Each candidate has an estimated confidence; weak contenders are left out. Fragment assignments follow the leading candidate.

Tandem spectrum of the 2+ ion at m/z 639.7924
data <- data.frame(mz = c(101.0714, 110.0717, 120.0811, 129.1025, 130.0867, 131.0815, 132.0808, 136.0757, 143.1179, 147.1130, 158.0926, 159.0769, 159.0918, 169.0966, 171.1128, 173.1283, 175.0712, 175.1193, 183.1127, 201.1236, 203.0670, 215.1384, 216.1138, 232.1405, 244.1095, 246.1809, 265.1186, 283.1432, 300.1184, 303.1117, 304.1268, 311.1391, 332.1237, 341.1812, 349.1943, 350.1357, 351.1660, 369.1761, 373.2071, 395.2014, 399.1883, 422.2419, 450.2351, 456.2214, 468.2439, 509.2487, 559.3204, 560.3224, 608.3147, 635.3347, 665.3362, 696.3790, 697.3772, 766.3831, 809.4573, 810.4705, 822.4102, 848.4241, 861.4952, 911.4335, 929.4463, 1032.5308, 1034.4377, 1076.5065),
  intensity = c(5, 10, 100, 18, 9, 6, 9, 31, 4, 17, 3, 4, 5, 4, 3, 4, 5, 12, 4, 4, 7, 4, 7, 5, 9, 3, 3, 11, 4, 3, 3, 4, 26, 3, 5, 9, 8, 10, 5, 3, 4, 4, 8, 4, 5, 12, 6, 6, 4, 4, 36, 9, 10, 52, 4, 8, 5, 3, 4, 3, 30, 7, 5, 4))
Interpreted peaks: 175.12 -> y1 +R, 232.14 -> y2 +G, 395.20 -> y3 +Y, 509.25 -> y4 +N, 608.31 -> y5 +V, 665.34 -> y6 +G, 766.38 -> y7 +T, 929.45 -> y8 +Y, 1076.51 -> y9 +F, 203.07 -> b2 +DS, 350.14 -> b3 +F, 158.09 -> y1-NH3, 911.43 -> y8-H2O, 456.22 -> y8-H2O²⁺, 332.12 -> b3-H2O, 175.07 -> a2, 131.08 -> internal-TG-CO, 159.08 -> internal-TG, 265.12 -> internal-YT, 283.14 -> internal-FY-CO, 311.14 -> internal-FY, 120.08 -> immonium F, 136.08 -> immonium Y
Best hit: DSFYTGVNYGR, 99%
Calculated monoisotopic mass: 1277.5677 Da
Mass error: +2.0 ppm
Cleavages seen: 9 of 10

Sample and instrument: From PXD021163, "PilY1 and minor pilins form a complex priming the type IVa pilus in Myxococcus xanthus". Sampled organism(s): Myxococcus xanthus DK 1622. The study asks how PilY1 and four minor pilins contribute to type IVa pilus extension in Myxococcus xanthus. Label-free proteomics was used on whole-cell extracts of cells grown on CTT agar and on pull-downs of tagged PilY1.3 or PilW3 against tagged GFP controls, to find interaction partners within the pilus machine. Conditions of this sample: strain: DK1622 derivative. The protein sample was treated with trypsin for digestion. The instrument was Q Exactive.